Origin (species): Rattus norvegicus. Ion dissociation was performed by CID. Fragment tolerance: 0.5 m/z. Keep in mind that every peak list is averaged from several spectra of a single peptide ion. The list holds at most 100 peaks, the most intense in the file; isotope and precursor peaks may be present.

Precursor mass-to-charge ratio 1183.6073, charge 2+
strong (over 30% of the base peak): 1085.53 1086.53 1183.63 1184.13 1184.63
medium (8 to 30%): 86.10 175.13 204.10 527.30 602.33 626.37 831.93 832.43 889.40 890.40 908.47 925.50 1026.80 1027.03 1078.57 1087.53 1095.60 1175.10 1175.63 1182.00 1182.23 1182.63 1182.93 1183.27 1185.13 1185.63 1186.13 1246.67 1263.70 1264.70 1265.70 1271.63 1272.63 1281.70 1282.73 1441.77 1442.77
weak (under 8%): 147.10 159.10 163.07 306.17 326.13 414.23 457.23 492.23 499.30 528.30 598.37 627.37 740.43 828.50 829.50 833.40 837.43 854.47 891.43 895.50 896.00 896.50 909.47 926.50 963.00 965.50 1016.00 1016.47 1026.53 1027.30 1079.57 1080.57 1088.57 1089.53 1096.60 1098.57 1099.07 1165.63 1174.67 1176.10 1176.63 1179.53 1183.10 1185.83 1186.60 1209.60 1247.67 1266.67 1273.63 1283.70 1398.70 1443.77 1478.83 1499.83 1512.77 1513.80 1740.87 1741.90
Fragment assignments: 175.13 -> y1 +R, 306.17 -> y2 +M, 492.23 -> y3 +W, 832.43 -> y6 +PNE, 889.40 -> y7 +G, 1085.53 -> y9 +PV, 1271.63 -> y11 +SV, 1441.77 -> y13 +GI, 1512.77 -> y14 +A, 1740.87 -> y16 +NN, 1098.57 -> y20^2+, 414.23 -> b4, 527.30 -> b5 +L, 626.37 -> b6 +V, 740.43 -> b7 +N, 854.47 -> b8 +N, 925.50 -> b9 +A, 1095.60 -> b11 +GI, 1281.70 -> b13 +SV, 837.43 -> b8-NH3, 908.47 -> b9-NH3, 965.50 -> b10-NH3, 1078.57 -> b11-NH3, 1165.63 -> b12-NH3, 1263.70 -> b13-H2O, 1264.70 -> b13-NH3, 499.30 -> a5, 598.37 -> a6, 1174.67 -> p-H2O^2+, 86.10 -> imm. L/I, 159.10 -> imm. W, 833.40 -> y6 isotope, 890.40 -> y7 isotope, 909.47 -> b9-NH3 isotope, 926.50 -> b9 isotope, 1079.57 -> b11-NH3 isotope, 1086.53 -> y9 isotope, 1096.60 -> b11 isotope, 1265.70 -> b13-NH3 isotope, 1272.63 -> y11 isotope, 1282.73 -> b13 isotope, 1442.77 -> y13 isotope, 1513.80 -> y14 isotope, 1741.90 -> y16 isotope
Best hit: GLWGLVNNAGISVPVGPNEWMR
Est. probability: 0.99
Lower-ranked matches: nothing close
Modified residues: none; Monoisotopic mass: 2365.2001 Da; Share of listed intensity explained: 49%; Bond coverage: 14 of 21; Residues whose order the peaks leave open: G1-L2, W3-G4, G10-I11, S12-V13, P14-V15, P17-E19